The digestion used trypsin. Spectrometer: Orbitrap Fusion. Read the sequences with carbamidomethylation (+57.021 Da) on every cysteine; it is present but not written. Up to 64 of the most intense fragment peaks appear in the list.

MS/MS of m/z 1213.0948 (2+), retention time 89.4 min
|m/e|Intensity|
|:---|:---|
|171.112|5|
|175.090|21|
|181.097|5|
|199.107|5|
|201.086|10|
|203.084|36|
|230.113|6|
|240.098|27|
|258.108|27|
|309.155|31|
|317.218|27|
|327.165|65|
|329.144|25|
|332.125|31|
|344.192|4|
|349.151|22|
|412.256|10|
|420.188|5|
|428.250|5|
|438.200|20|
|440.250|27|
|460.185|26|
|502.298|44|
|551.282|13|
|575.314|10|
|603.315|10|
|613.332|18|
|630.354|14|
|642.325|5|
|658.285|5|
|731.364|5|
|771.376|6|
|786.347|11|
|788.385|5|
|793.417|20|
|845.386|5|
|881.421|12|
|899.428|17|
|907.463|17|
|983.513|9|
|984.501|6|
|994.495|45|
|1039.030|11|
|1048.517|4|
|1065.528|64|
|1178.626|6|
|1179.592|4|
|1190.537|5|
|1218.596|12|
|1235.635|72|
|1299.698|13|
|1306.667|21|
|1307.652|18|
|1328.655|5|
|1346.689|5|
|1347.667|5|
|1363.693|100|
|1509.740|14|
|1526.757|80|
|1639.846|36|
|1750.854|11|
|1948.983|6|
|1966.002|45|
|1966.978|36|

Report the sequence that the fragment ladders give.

A precursor at m/z 1213.0948 with charge 2+ means a neutral mass of 2424.175 Da.

Series: y; read from: C-terminus; start: water plus a proton (19.018):
y(n) 317.218: +298.200 = an unread stretch
y(n) 502.298: +185.080 = a gap that fits A + N, or G + Q (order open)
y(n) 630.354: +128.056 = Q
y(n) 793.417: +163.063 = Y
y(n) 907.463: +114.046 = N
y(n) 994.495: +87.032 = S
y(n) 1065.528: +71.033 = A
y(n) 1178.626: +113.098 = L/I
y(n) 1235.635: +57.009 = G
y(n) 1306.667: +71.032 = A
y(n) 1363.693: +57.026 = G
y(n) 1526.757: +163.064 = Y
y(n) 1639.846: +113.089 = L/I
y(n) 1966.002: +326.156 = an unread stretch
Intact peptide (MH+) less the final y ion: 459.18 = an unread stretch

The b series goes from the N-terminus, and its starting value is a proton (1.007):
b2 203.084: +202.077 = a gap that fits A + M, or D + S, or T + T (order open)
b3 332.125: +129.041 = E
b4 460.185: +128.060 = Q
b6 658.285: +198.100 = a gap that fits P + T (order open)
b7 786.347: +128.062 = Q
b8 899.428: +113.081 = L/I
b(n) 1190.537: +291.109 = a gap that fits Q + Y (order open)

So far the sequence reads [202.077 Da]EQ[198.100 Da]QLYGAGLASNYQ[185.080 Da][298.200 Da], with masses in place of the unread parts. Each L may be isoleucine.

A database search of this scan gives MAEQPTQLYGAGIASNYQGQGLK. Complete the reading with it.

202.077: MA, 202.078 by calculation
198.100: PT, 198.100 by calculation
185.080: GQ, 185.080 by calculation
298.200: GLK, 298.200 by calculation
Peptide mass: 2424.174 Da (calculated).

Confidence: 0.99
Labelled peaks: [(171.112, "GI internal"), (175.090, "a2"), (181.097, "PT-H2O internal"), (199.107, "PT internal"), (201.086, "AE internal"), (203.084, "b2"), (230.113, "TQ internal"), (240.098, "EQ-H2O internal"), (258.108, "EQ internal"), (309.155, "QPT-H2O internal"), (317.218, "y3"), (327.165, "QPT internal"), (329.144, "AEQ internal"), (332.125, "b3"), (349.151, "YQG internal"), (428.250, "y4-NH3"), (440.250, "PTQL internal"), (460.185, "b4"), (502.298, "y5"), (603.315, "PTQLY internal"), (613.332, "y6-NH3"), (630.354, "y6"), (658.285, "b6"), (786.347, "b7"), (793.417, "y7"), (881.421, "b8-H2O"), (899.428, "b8"), (907.463, "y8"), (983.513, "y19++"), (994.495, "y9"), (1039.030, "y20-NH3++"), (1048.517, "y10-NH3"), (1065.528, "y10"), (1178.626, "y11"), (1190.537, "b11"), (1218.596, "y12-NH3"), (1235.635, "y12"), (1306.667, "y13"), (1363.693, "y14"), (1509.740, "y15-NH3"), (1526.757, "y15"), (1639.846, "y16"), (1750.854, "y17-NH3"), (1948.983, "y19-NH3"), (1966.002, "y19")]